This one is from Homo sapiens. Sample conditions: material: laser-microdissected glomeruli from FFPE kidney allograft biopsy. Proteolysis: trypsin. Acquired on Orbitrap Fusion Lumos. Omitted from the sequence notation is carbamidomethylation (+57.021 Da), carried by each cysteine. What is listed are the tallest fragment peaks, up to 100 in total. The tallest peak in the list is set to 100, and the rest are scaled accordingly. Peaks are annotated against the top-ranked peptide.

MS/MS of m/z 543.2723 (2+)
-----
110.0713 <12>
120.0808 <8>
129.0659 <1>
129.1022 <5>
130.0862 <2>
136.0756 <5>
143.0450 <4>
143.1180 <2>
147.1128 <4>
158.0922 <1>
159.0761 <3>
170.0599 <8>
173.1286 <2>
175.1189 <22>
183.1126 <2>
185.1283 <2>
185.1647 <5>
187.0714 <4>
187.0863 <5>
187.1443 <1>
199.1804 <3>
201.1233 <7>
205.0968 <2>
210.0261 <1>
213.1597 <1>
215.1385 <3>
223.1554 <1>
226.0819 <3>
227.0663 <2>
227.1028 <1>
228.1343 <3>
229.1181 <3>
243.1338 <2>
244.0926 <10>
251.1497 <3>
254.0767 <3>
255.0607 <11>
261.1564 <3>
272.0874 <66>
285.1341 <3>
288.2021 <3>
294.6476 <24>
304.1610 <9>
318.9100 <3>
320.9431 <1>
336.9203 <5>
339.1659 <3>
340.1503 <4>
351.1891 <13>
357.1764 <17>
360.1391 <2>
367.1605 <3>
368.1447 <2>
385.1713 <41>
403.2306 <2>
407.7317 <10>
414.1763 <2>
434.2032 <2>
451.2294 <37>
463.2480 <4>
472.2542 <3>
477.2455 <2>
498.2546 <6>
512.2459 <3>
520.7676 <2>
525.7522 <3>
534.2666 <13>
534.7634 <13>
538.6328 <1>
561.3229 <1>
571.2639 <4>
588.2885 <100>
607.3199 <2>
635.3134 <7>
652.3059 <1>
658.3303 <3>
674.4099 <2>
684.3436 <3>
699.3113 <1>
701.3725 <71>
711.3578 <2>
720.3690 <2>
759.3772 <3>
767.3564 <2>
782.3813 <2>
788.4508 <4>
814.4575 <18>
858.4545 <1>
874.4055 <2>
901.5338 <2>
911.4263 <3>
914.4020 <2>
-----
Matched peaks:
m/z 110.07: imm(H)
m/z 120.08: imm(F)
m/z 143.05: b1
m/z 158.09: y1-NH3
m/z 175.12: y1
m/z 215.14: int(EL-CO)
m/z 223.16: int(LH-CO)
m/z 243.13: int(EL)
m/z 244.09: a2
m/z 251.15: int(LH)
m/z 254.08: b2-H2O
m/z 255.06: b2-NH3
m/z 272.09: b2
m/z 285.13: int(HF)
m/z 294.65: y4^2
m/z 304.16: y2
m/z 351.19: y5^2
m/z 357.18: a3
m/z 367.16: b3-H2O
m/z 368.14: b3-NH3
m/z 385.17: b3
m/z 407.73: y6^2
m/z 414.18: int(HFE)
m/z 434.20: y3-NH3
m/z 451.23: y3
m/z 463.25: y7-H2O^2
m/z 472.25: y7^2
m/z 498.25: b4
m/z 534.27: precursor-H2O^2
m/z 534.76: precursor-NH3^2
m/z 571.26: y4-NH3
m/z 588.29: y4
m/z 607.32: a5
m/z 635.31: b5
m/z 684.34: y5-NH3
m/z 701.37: y5
m/z 782.38: b6
m/z 814.46: y6
m/z 911.43: b7
Top hit: (fo)-NELLHFER
P(correct): 0.85
Mods: formylation on the N-terminus; Theoretical neutral mass: 1084.5302 Da; Precursor mass error: -0.1 ppm; Intensity explained: 80%; Backbone bonds with an ion: 7 of 7; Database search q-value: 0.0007; Protein's organism: Homo sapiens; Observed mass: 1084.530 Da